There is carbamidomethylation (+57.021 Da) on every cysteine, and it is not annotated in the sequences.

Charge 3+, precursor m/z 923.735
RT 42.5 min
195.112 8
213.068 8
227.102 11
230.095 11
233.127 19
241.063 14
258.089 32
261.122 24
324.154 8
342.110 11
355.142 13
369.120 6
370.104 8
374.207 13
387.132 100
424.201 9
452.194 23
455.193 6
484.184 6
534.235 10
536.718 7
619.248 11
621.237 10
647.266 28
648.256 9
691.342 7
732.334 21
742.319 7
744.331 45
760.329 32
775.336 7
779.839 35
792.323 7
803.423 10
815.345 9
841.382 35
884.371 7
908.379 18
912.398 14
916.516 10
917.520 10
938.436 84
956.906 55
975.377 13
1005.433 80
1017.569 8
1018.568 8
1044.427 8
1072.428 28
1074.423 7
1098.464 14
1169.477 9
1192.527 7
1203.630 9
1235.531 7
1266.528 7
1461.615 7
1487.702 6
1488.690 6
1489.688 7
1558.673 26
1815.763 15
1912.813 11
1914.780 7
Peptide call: CPEPYLPPPCPPEHCPPPPCQDK, high
PTMs: only the fixed ones | Calculated monoisotopic mass: 2768.1855 Da | Share of listed intensity explained: 69% | Cleavages seen: 13 of 22 | Precursor neutral mass: 2768.183 Da
Peak annotations:
- int. PP, 195.11
- int. PE, 227.10
- a_2, 230.10
- int. PY-CO, 233.13
- b_2, 258.09
- int. PY, 261.12
- int. PEP, 324.15
- int. PPC, 355.14
- b_3-H2O, 369.12
- int. PYL, 374.21
- b_3, 387.13
- int. PPPC, 452.19
- b_4, 484.18
- a_6, 732.33
- b_6-H2O, 742.32
- y_6, 744.33
- b_6, 760.33
- y_13^2, 779.84
- y_7, 841.38
- y_15^2, 908.38
- y_8, 938.44
- y_16^2, 956.91
- y_17^2, 1005.43
- y_9, 1098.46
- y_10, 1235.53
- y_12, 1461.62
- y_13, 1558.67
- y_15, 1815.76
- y_16, 1912.81

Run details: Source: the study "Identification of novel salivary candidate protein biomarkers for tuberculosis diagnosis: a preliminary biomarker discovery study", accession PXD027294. This one is from Homo sapiens. Experimental condition: material: saliva. For digestion, trypsin was used. Which instrument and fragmentation? Q Exactive and HCD.